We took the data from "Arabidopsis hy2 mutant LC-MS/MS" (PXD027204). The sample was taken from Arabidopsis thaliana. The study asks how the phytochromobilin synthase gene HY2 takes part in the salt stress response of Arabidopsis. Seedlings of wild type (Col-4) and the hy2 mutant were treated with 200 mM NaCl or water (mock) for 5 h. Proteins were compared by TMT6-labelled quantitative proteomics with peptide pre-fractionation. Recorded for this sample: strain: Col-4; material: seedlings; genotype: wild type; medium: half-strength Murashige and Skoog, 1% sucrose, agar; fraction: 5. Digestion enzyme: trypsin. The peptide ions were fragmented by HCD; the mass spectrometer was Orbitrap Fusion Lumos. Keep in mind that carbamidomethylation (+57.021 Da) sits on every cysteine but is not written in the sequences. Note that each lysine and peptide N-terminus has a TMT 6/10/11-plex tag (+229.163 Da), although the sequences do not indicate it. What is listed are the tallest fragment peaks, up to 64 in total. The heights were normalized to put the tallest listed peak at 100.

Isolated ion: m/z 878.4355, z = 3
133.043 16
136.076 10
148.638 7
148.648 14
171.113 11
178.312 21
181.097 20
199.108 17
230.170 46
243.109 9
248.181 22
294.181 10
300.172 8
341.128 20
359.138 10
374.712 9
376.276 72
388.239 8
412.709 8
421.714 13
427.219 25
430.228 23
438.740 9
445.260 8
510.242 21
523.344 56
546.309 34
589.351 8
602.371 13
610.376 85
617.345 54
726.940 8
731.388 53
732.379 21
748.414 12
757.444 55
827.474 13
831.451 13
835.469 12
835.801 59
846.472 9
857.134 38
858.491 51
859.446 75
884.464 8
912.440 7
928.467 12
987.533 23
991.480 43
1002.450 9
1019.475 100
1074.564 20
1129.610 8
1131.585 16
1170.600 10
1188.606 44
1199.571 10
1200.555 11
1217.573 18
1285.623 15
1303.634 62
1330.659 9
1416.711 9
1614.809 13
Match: GTGTANQCPTIDGGSETFSFK (99%)
Modified residues: only the fixed ones; Explained intensity: 75%; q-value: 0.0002; Residues whose order the peaks leave open: G1-T2, P9-T10
Labelled peaks: 133.04: Imm-C(cam), 171.11: int. PT-CO, 181.10: int. PT-H2O, 199.11: int. PT, 230.17: whole tag, 243.11: int. NQ, 341.13: int. CPT-H2O, 359.14: int. CPT, 376.28: y1, 388.24: b2, 427.22: int. PTID, 445.26: b3, 523.34: y2, 546.31: b4, 589.35: a5, 610.38: y3, 617.35: b5, 731.39: b6, 757.44: y4, 831.45: a7, 858.49: y5, 859.45: b7, 987.53: y6, 991.48: a8, 1002.45: b8-NH3, 1019.48: b8, 1074.56: y7, 1131.59: y8, 1170.60: y9-H2O, 1188.61: y9, 1199.57: b10-H2O, 1200.56: b10-NH3, 1217.57: b10, 1285.62: y10-H2O, 1303.63: y10, 1330.66: b11, 1416.71: y11, 1614.81: y13